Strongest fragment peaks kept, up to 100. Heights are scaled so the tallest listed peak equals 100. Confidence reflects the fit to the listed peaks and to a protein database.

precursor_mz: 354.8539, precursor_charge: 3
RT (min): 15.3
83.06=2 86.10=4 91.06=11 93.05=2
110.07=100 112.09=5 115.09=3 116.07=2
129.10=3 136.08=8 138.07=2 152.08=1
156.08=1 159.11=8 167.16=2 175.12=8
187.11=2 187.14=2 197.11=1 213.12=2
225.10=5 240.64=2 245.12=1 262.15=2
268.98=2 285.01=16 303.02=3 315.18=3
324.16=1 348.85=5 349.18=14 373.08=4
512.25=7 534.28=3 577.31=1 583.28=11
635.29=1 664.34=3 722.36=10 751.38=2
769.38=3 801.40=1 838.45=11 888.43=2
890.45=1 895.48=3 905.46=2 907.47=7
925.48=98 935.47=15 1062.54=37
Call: HSVRAYSSR
How sure: firm
Elemental formula: C44H71N17O14 | Matched intensity: 78% | Backbone bonds with an ion: 8 of 8 | Organism: Homo sapiens | Neutral mass: 1061.540 Da
Peaks accounted for:
175.12 y1
262.15 y2
349.18 y3
512.25 y4
583.28 y5
838.45 y7
925.48 y8
225.10 b2
324.16 b3
240.64 b4²⁺
801.40 b7
888.43 b8
245.12 y2-NH3
722.36 y6-NH3
907.47 y8-H2O
534.28 b5-NH3
197.11 a2
348.85 prec-H2O³⁺
1062.54 prec
159.11 internal SV-CO
187.11 internal SV
110.07 immonium H
112.09 immonium R-NH3
136.08 immonium Y

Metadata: The origin of the sample is Homo sapiens. Sample details: extract: MHC class I immunoprecipitated peptides. These are peptides measured without any protease digest. The instrument was orbitrap.